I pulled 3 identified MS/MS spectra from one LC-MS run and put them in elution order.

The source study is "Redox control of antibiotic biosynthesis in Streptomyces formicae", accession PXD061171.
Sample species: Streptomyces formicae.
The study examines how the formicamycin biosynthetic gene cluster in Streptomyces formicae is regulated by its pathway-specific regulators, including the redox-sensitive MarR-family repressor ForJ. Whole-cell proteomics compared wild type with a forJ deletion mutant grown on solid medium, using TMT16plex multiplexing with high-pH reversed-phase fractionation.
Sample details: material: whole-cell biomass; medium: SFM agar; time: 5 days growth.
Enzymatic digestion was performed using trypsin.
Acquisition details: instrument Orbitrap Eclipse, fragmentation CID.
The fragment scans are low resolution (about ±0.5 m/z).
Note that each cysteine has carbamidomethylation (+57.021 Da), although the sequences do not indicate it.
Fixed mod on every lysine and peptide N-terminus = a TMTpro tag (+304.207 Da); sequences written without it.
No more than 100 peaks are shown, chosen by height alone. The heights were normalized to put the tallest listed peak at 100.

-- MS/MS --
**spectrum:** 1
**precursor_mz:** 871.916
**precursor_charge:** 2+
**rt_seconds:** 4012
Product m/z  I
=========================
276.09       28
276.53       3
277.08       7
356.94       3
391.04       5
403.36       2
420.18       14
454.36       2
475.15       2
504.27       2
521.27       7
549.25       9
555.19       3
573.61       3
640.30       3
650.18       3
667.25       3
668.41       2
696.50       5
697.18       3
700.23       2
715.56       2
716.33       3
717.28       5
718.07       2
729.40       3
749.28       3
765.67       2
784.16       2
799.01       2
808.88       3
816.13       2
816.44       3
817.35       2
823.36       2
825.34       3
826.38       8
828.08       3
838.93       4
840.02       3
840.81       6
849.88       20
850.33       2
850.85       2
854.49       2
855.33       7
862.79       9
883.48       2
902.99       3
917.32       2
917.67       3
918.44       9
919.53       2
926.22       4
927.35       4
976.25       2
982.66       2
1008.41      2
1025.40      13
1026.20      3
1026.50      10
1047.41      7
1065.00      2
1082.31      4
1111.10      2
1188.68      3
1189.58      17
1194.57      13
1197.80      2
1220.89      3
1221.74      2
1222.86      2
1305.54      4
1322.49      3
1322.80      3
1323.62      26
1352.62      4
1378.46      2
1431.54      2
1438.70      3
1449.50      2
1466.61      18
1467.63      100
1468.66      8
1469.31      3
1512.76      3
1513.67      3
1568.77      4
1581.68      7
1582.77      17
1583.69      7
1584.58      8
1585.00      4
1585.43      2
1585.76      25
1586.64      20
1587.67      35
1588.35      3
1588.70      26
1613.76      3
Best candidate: DEFETVYYDTR picked at isotope +1, very high
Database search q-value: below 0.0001
Ions assigned:
m/z 276.09: y2
m/z 391.04: y3
m/z 420.18: b1
m/z 521.27: a2
m/z 549.25: b2
m/z 700.23: y5-NH3
m/z 717.28: y5
m/z 816.44: y6
m/z 817.35: y6 13C
m/z 825.34: b4
m/z 1025.40: b6
m/z 1026.20: b6 13C
m/z 1305.54: y10-NH3
m/z 1322.49: y10
m/z 1323.62: a8
m/z 1466.61: b9

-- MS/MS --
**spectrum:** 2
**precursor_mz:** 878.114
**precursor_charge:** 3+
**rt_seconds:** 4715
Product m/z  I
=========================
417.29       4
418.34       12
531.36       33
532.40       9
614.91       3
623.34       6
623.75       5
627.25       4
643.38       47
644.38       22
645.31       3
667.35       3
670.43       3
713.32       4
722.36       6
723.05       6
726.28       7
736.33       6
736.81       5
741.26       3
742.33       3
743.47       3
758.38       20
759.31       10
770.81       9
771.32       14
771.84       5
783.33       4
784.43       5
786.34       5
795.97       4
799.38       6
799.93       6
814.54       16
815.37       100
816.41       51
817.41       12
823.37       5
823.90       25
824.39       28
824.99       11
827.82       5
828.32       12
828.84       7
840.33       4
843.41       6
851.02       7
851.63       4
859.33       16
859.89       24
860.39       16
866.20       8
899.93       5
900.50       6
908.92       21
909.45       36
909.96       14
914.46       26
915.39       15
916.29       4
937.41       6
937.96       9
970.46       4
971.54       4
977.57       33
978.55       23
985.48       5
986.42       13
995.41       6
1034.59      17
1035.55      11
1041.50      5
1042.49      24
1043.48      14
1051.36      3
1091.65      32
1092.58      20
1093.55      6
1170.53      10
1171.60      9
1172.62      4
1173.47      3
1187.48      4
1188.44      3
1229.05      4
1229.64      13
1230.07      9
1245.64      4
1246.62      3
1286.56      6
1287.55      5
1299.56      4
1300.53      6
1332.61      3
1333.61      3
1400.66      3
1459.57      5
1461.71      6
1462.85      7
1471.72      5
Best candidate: LLPDAYGGPGSEQGAVGDPEELR picked at isotope +1, very high
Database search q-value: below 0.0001
Ions assigned:
m/z 417.29: y3
m/z 418.34: b1
m/z 531.36: b2
m/z 532.40: b2 13C
m/z 643.38: y5
m/z 644.38: y5 13C
m/z 743.47: b4
m/z 758.38: y6
m/z 759.31: y6 13C
m/z 771.32: y15^2
m/z 799.38: y16^2
m/z 814.54: b5
m/z 815.37: y7
m/z 816.41: y7 13C
m/z 824.39: b14^2
m/z 828.32: y17^2
m/z 859.89: b15^2
m/z 908.92: b16^2
m/z 914.46: y8
m/z 915.39: y8 13C
m/z 937.96: b17^2
m/z 977.57: b6
m/z 978.55: b6 13C
m/z 985.48: y9
m/z 1034.59: b7
m/z 1035.55: b7 13C
m/z 1042.49: y10
m/z 1091.65: b8
m/z 1092.58: b8 13C
m/z 1170.53: y11
m/z 1171.60: y11 13C
m/z 1245.64: b10
m/z 1246.62: b10 13C
m/z 1299.56: y12
m/z 1461.71: b12
m/z 1462.85: b12 13C

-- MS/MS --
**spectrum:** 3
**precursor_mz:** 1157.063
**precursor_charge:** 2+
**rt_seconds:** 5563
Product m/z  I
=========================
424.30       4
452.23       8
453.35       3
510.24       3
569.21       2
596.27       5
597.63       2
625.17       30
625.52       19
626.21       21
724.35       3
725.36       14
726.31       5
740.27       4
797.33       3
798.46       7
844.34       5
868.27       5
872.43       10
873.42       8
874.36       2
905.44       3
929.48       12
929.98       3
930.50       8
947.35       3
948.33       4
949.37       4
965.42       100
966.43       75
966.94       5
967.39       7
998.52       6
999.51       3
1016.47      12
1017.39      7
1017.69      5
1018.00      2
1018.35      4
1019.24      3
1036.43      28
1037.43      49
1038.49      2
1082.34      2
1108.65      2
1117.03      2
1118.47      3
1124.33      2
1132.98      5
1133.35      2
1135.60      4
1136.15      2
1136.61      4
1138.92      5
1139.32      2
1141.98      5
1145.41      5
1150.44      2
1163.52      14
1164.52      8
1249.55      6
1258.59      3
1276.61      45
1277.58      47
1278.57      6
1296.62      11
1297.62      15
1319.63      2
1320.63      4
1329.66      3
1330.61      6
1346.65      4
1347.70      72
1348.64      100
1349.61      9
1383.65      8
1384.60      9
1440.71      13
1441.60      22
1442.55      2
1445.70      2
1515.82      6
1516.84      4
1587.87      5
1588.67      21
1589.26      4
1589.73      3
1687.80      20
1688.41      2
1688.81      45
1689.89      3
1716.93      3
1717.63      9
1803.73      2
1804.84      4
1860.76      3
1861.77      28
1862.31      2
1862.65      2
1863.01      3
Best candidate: FGSEFGSFLAPAGDSYAER picked at isotope +1, very high
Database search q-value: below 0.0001
Ions assigned:
m/z 424.30: a1
m/z 452.23: b1
m/z 453.35: b1 13C
m/z 596.27: b3
m/z 625.17: y5
m/z 725.36: b4
m/z 726.31: b4 13C
m/z 740.27: y6
m/z 797.33: y7
m/z 868.27: y8
m/z 872.43: b5
m/z 929.48: b6
m/z 947.35: y9-H2O
m/z 948.33: y9-NH3
m/z 965.42: y9
m/z 966.43: y9 13C
m/z 998.52: b7-H2O
m/z 999.51: b7-H2O 13C
m/z 1016.47: b7
m/z 1017.39: b7 13C
m/z 1036.43: y10
m/z 1135.60: a8
m/z 1163.52: b8
m/z 1164.52: b8 13C
m/z 1258.59: b9-H2O
m/z 1276.61: b9
m/z 1296.62: y12
m/z 1319.63: a10
m/z 1329.66: b10-H2O
m/z 1347.70: b10
m/z 1383.65: y13
m/z 1384.60: y13 13C
m/z 1440.71: y14
m/z 1515.82: b12
m/z 1516.84: b12 13C
m/z 1587.87: y15
m/z 1687.80: b14
m/z 1860.76: y18